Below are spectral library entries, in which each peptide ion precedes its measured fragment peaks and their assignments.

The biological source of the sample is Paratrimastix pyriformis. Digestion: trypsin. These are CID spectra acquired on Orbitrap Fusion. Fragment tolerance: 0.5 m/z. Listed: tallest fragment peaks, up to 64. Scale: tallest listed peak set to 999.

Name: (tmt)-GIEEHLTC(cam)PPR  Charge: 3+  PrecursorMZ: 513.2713
507.23; 999 <prec-H2O(3+)>
398.29; 981 <b5(2+)>
630.23; 558 <y5>
529.24; 412 <y4 or b3>
496.43; 337 <b7-H2O(2+) or y8-H2O(2+)>
658.28; 302 <b4>
505.34; 290 <y8(2+) or b7(2+)>
709.35; 274
480.44; 245
743.38; 242 <y6>
454.65; 219 <b6(2+)>
440.91; 215 <y7(2+)>
425.28; 207
585.79; 194 <b8(2+)>
504.11; 192
491.89; 187
384.22; 179
631.46; 178
481.22; 165
369.34; 139
450.67; 137
692.09; 135
455.36; 132
317.26; 131
230.20; 131
367.30; 128
447.33; 128
579.67; 126
690.58; 120
376.42; 115
498.25; 113
681.31; 108
691.24; 103
530.57; 90
501.12; 90
796.34; 87
795.21; 87
780.37; 83
625.33; 81
576.48; 78
868.48; 75
851.51; 74
689.83; 72
750.31; 72
867.35; 72
493.25; 71
501.93; 70
546.23; 62
581.41; 62
248.14; 60
485.71; 59
276.18; 59
289.17; 59
175.18; 58 <y1>
688.29; 57
475.67; 57
524.19; 56
555.79; 55
532.30; 55
601.29; 55
481.95; 54
744.39; 52 <y6 iso1>
499.06; 51
954.35; 49
Confidence: 0.99